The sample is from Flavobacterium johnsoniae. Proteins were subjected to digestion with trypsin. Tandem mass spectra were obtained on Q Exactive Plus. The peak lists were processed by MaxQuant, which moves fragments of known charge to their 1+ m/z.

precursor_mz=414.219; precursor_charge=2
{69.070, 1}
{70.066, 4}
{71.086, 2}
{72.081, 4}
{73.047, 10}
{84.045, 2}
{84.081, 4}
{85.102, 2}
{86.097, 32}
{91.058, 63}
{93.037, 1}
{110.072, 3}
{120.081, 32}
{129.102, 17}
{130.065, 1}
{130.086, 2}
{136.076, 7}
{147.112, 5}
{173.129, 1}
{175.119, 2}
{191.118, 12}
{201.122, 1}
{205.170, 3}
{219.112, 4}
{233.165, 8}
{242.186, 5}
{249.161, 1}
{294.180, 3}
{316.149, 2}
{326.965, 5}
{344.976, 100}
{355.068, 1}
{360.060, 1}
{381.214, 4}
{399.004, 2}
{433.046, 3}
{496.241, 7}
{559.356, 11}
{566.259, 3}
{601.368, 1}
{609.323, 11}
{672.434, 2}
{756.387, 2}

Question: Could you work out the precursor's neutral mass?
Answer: It is 826.423 Da, since (m/z − 1.00728) × 2 gives that value.

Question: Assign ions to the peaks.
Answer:
y1	147.112
y2	294.180
y3	381.214
y4	496.241
y5	609.323
y6	756.387
b2	219.112
y1-H2O	129.102
y1-NH3	130.086
a2	191.118
internal IDS	316.149
imm. K-NH3	84.081
imm. L/I	86.097
imm. F	120.081

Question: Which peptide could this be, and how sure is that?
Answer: AFIDSFK
Posterior probability: 0.99

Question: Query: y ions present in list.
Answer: y1, y2, y3, y4, y5 and y6.

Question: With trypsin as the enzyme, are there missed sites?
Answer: None.

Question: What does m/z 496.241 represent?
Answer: The signal at m/z 496.241 is annotated y4: the last 4 residues (DSFK), charge 1+.

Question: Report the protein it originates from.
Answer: Signal transducer regulating beta-lactamase production, contains metallopeptidase domain (SAMN05444388_104375, A0A1M5N0E9), residues 559 to 565.